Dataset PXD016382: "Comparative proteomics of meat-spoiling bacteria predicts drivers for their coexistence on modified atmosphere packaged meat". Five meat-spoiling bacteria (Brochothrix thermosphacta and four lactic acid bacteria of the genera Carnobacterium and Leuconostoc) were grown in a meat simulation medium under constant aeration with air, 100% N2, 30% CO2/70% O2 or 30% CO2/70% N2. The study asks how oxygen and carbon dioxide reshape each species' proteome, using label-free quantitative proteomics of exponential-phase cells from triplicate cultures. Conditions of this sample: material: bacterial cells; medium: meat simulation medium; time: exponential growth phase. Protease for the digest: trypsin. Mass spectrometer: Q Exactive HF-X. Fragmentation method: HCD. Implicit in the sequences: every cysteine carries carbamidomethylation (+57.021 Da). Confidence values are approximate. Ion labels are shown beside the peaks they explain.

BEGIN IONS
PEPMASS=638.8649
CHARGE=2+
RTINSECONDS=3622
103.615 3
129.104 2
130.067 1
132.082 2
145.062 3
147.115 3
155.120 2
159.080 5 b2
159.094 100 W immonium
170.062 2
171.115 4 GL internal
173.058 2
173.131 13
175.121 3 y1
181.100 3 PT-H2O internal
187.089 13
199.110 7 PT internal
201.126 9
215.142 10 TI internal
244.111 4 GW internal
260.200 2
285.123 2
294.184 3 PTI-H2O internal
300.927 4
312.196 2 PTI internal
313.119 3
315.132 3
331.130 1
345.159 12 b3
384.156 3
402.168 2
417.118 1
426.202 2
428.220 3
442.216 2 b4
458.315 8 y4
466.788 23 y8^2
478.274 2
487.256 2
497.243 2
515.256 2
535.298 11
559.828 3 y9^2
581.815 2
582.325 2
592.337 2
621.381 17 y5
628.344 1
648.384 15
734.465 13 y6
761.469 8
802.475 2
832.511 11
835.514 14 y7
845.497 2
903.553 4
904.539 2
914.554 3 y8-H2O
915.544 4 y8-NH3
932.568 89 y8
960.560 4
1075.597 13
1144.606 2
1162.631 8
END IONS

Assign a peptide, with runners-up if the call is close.
#1 TGWPTIYGLIR: 99%

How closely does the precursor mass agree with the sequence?
Theoretical m/z 638.8561; mass error +13.8 ppm.